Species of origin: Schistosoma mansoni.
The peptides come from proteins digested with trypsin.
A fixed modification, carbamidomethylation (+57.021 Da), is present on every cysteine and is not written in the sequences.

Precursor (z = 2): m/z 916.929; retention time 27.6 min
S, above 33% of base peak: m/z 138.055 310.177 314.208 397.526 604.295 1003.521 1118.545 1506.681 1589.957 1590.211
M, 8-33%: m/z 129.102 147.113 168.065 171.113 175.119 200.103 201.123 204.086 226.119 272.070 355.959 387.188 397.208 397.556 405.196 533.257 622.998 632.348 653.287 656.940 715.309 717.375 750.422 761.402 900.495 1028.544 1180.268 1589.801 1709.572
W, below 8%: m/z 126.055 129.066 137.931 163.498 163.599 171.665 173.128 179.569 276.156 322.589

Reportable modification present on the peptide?
No, there is none to report.

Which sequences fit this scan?
TPQCEVDLEEGHKYK (99%)

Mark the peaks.
y1-H2O 129.102, y1 147.113, a2 171.113, y2 310.177, y5 632.348, b6 715.309, y6 761.402, y8 1003.521, y9 1118.545, y12 1506.681